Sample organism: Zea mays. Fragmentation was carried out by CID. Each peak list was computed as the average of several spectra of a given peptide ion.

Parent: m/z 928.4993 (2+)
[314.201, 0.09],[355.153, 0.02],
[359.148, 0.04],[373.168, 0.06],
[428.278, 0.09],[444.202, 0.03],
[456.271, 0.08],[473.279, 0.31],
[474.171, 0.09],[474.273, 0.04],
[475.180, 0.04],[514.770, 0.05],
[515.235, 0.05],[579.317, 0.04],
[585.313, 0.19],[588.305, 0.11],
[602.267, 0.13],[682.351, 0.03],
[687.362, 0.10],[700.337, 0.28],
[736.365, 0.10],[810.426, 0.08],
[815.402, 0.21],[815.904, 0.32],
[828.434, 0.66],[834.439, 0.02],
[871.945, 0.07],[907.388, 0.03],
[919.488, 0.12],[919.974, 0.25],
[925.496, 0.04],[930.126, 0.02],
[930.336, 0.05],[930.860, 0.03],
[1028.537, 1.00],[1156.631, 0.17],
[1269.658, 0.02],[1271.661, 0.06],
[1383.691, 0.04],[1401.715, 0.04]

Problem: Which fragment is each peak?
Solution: [(473.279, "y4"), (588.305, "y5 +D"), (687.362, "y6 +V"), (834.439, "y7 +F"), (1028.537, "y9 +PP"), (514.770, "y9(2+)"), (1156.631, "y10 +K"), (1271.661, "y11 +D"), (736.365, "y13(2+) +AE"), (815.402, "y15(2+) +SA"), (871.945, "y16(2+) +I"), (314.201, "b3 +LIS"), (456.271, "b5 +AA"), (585.313, "b6 +E"), (700.337, "b7 +D"), (828.434, "b8 +K"), (925.496, "b9 +P"), (1383.691, "b13"), (682.351, "b7-H2O"), (810.426, "b8-H2O"), (428.278, "a5"), (919.488, "p-H2O(2+)"), (919.974, "p-NH3(2+)"), (355.153, "EDK-H2O internal"), (359.148, "SAAE internal"), (373.168, "EDK internal"), (444.202, "AEDK internal"), (815.904, "y15(2+) 13C")]

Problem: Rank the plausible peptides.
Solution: LISAAEDKPPFVDLANR
Confidence: 99%

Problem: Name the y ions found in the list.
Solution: y4, y5, y6, y7, y9, y10, y11, y13, y15 and y16.

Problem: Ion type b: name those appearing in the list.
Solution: b3, b5, b6, b7, b8, b9 and b13.